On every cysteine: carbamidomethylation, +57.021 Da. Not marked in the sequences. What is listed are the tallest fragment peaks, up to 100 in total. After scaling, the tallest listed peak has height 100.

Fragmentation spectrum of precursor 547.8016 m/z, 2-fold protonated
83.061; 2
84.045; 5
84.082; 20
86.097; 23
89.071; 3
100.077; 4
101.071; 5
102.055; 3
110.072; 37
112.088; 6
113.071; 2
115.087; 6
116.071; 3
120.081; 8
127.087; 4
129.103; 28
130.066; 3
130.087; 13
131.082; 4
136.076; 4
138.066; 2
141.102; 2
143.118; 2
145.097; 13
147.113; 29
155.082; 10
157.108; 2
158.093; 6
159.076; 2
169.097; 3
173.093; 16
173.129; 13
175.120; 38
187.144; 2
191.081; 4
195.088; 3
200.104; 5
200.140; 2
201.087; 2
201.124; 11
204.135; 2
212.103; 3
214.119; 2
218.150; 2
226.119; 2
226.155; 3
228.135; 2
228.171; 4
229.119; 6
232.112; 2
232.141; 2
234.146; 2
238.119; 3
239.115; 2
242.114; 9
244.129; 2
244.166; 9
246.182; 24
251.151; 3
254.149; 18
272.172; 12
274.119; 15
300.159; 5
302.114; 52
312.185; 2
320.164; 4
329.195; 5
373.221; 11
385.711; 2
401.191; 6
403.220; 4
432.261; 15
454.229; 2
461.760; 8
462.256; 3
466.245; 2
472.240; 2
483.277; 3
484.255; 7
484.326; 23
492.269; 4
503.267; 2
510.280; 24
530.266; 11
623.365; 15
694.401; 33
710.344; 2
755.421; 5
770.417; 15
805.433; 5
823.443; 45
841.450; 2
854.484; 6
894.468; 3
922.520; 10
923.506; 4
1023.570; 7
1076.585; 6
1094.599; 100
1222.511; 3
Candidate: ATVEALHTPR (firm, 99%)
Modifications: none
Elemental formula: C47H79N15O15
Monoisotopic mass: 1093.5880 Da
Error: +0.6 ppm
Backbone bonds with an ion: 8 of 9
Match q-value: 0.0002
Organism: Streptomyces rimosus
Peaks accounted for: 84.045 is imm. E-H2O; 86.097 is imm. L/I; 102.055 is imm. E; 110.072 is imm. H; 112.088 is imm. R-NH3; 145.097 is a2+; 155.082 is b2-H2O+; 157.108 is y1-H2O+; 158.093 is y1-NH3+; 173.093 is b2+; 175.120 is y1+; 244.166 is a3+; 254.149 is b3-H2O+; 272.172 is y2+; 300.159 is VEA internal; 312.185 is y5++; 373.221 is y3+; 454.229 is b5-H2O+; 461.760 is y8++; 472.240 is b5+; 492.269 is y4-H2O+; 510.280 is y4+; 623.365 is y5+; 694.401 is y6+; 922.520 is y8+; 1023.570 is y9+; 1094.599 is prec+

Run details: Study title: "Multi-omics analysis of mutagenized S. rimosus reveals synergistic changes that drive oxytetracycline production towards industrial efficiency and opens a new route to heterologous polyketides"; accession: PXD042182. Organism: Streptomyces rimosus subsp. rimosus. Sample conditions: material: cells. The proteins had been digested by trypsin. The mass spectrometer used for acquisition was Q Exactive HF. The peak lists were processed by MaxQuant, which moves fragments of known charge to their 1+ m/z.